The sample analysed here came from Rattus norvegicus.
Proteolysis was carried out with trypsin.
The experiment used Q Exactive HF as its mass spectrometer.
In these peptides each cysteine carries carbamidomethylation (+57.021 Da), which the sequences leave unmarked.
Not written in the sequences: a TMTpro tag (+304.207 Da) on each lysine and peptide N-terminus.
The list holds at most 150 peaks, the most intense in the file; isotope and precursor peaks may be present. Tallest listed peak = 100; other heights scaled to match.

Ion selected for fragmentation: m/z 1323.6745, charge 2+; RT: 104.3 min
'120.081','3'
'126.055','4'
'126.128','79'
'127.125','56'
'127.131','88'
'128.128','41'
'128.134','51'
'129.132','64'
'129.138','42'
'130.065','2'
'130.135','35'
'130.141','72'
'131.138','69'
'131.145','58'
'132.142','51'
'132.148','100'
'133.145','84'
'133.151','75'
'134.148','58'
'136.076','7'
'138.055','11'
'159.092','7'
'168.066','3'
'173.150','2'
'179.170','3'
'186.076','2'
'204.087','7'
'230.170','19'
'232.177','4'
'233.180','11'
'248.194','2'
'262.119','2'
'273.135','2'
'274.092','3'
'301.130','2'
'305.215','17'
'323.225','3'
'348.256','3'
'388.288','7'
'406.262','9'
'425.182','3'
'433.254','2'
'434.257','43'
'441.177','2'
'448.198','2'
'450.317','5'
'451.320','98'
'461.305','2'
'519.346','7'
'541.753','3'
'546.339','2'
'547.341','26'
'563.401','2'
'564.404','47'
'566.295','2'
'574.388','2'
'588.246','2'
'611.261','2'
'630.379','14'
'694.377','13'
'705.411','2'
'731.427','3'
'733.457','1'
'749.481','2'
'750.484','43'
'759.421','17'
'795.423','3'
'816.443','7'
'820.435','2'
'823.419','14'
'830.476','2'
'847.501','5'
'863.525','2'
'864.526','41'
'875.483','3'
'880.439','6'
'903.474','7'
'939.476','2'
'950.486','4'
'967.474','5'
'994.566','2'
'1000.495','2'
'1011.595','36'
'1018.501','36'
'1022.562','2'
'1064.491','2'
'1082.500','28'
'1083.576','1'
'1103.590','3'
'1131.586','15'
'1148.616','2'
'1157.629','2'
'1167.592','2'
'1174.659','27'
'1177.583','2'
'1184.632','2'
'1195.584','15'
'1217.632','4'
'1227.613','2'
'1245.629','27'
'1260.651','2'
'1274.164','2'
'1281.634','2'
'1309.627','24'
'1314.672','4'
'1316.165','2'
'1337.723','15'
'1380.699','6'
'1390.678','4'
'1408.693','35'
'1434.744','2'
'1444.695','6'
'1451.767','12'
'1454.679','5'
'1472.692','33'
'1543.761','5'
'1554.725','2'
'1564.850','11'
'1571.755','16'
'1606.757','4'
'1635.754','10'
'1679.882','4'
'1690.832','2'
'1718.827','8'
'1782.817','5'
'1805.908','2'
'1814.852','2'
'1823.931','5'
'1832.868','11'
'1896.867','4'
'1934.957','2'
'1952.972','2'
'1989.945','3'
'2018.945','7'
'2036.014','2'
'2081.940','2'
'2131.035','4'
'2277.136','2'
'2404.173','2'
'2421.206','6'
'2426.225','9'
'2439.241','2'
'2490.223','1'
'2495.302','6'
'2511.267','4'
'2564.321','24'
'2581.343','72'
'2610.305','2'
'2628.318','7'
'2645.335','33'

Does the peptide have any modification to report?
Yes. The peptide carries the following: oxidation on M3.

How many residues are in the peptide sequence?
16 residues long.

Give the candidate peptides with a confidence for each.
ELM[Oxidation]EGSDLNYYFNWIK 99%

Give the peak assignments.
Imm-F 120.081
tag reporter 126.128
tag reporter 127.125
tag reporter 127.131
tag reporter 128.128
tag reporter 128.134
tag reporter 129.132
tag reporter 129.138
tag reporter 130.135
tag reporter 130.141
tag reporter 131.138
tag reporter 131.145
tag reporter 132.142
tag reporter 132.148
tag reporter 133.145
tag reporter 133.151
tag reporter 134.148
Imm-Y 136.076
Imm-W 159.092
internal-FN 262.119
internal-NW-CO 273.135
internal-NW 301.130
whole tag 305.215
a1 406.262
internal-YFN 425.182
b1 434.257
internal-NYY 441.177
internal-FNW 448.198
y1 451.320
a2 519.346
b2 547.341
y2 564.404
internal-NYYF 588.246
internal-YFNW 611.261
b3-CH4SO 630.379
b3 694.377
y3-NH3 733.457
y3 750.484
b4-CH4SO 759.421
a4 795.423
b5-CH4SO 816.443
b4 823.419
y4-NH3 847.501
y4 864.526
b5 880.439
b6-CH4SO 903.474
a6 939.476
b6 967.474
y5-NH3 994.566
y5 1011.595
b7-CH4SO 1018.501
b7-H2O 1064.491
b7 1082.500
b8-CH4SO 1131.586
y6-NH3 1157.629
a8 1167.592
y6 1174.659
b8-H2O 1177.583
b8 1195.584
b9-CH4SO 1245.629
a9 1281.634
b9 1309.627
precursor-H2O 2+ 1314.672
y7 1337.723
b10-CH4SO 1408.693
y8-NH3 1434.744
a10 1444.695
y8 1451.767
b10-H2O 1454.679
b10 1472.692
y9 1564.850
b11-CH4SO 1571.755
b11 1635.754
y10 1679.882
b12-CH4SO 1718.827
b12 1782.817
y12-H2O 1805.908
y12 1823.931
b13-CH4SO 1832.868
b13 1896.867
y13-H2O 1934.957
y13 1952.972
b14-CH4SO 2018.945
y14-CH4SO 2036.014

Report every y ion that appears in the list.
y1, y2, y3, y4, y5, y6, y7, y8, y9, y10, y12 and y13.

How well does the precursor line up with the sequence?
The expected m/z is 1323.6739, making the error +0.4 ppm.

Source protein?
V-type proton ATPase subunit H (Atp6v1h, A0A8I5ZWI2), residues 154 to 169.

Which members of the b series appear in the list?
b1, b2, b3, b4, b5, b6, b7, b8, b9, b10, b11, b12 and b13.